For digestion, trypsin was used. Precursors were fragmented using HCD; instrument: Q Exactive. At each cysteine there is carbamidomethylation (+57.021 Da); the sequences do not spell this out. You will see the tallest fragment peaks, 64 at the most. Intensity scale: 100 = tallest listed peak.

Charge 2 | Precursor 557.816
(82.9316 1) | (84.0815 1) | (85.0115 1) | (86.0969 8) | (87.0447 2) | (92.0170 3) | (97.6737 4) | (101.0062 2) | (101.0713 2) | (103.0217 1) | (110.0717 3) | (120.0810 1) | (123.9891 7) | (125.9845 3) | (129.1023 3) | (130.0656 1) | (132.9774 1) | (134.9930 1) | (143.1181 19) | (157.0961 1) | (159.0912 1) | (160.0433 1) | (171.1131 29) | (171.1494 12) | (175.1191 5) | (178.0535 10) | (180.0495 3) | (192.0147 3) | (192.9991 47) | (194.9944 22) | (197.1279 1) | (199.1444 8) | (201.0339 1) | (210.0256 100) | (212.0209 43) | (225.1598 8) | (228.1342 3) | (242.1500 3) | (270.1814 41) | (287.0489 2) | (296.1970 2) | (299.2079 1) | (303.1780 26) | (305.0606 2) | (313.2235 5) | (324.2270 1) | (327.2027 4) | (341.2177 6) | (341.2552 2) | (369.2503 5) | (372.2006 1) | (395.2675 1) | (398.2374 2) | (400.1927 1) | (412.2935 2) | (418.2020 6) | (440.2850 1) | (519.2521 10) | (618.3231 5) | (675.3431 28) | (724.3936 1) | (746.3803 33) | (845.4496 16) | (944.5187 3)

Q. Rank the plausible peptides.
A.
#1 GIVVAGVTN(+0.98)GAR (confidence 0.99)

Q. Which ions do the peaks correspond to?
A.
86.10 → imm. L/I
129.10 → int(GV-CO)
143.12 → a2
157.10 → int(GV)
171.11 → b2
171.15 → int(VV-CO)
175.12 → y1
199.14 → int(VV)
228.13 → int(VAG)
270.18 → b3
303.18 → y3
327.20 → int(VVAG)
341.26 → a4
369.25 → b4
400.19 → y4-H2O
412.29 → a5
418.20 → y4
440.29 → b5
519.25 → y5
618.32 → y6
675.34 → y7
746.38 → y8
845.45 → y9
944.52 → y10

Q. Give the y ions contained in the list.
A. y1, y3, y4, y5, y6, y7, y8, y9 and y10.

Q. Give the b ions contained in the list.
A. b2, b3, b4 and b5.